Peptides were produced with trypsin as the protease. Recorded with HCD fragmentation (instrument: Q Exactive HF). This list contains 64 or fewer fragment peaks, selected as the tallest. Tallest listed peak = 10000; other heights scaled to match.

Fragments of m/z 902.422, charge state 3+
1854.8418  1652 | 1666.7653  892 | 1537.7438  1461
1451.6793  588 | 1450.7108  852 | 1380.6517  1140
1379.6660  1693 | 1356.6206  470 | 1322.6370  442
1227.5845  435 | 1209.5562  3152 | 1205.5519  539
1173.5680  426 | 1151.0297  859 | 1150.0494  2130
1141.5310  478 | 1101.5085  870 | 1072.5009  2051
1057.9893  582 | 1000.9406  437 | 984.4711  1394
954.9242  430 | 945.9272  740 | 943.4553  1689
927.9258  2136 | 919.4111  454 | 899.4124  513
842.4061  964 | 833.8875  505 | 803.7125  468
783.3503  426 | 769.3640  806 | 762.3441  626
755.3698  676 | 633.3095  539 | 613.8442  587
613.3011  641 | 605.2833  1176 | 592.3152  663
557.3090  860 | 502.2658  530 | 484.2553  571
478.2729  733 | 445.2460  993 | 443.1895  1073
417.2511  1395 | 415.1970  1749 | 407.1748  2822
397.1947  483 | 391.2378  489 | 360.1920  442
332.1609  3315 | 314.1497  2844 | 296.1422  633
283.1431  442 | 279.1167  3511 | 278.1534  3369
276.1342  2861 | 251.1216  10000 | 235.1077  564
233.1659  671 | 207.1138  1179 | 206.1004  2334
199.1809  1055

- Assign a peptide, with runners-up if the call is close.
  MFQPSFLGMESAGIHETSYNSIMK, firm, 99%

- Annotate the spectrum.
  251.12 -> a2; 279.12 -> b2; 278.15 -> y2; 332.16 -> int. PSF; 1209.56 -> y10; 276.13 -> int. FQ; 314.15 -> int. PSF-H2O; 407.17 -> b3; 927.93 -> y17^2; 1150.05 -> y21^2; 1072.50 -> y9; 1379.67 -> y12; 943.46 -> y8; 1854.84 -> y17; 1537.74 -> y14; 984.47 -> y18^2; 207.11 -> int. SF-CO; 605.28 -> y10^2; 445.25 -> int. PSFL; 842.41 -> y7; 1666.77 -> y15; 1101.51 -> y20^2; 1450.71 -> y13; 769.36 -> y14^2; 478.27 -> y4; 755.37 -> y6; 592.32 -> y5; 1057.99 -> y19^2; 235.11 -> int. SF; 633.31 -> int. PSFLGM; 1205.55 -> b22-H2O^2; 502.27 -> int. PSFLG; 899.41 -> y16^2; 833.89 -> y15^2; 391.24 -> y3; 1141.53 -> y21-NH3^2; 919.41 -> y17-NH3^2; 1322.64 -> y11

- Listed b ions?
  b2 and b3.

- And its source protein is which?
  Actin-1 (act-1, P0DM41, Caenorhabditis elegans), residues 262 to 285.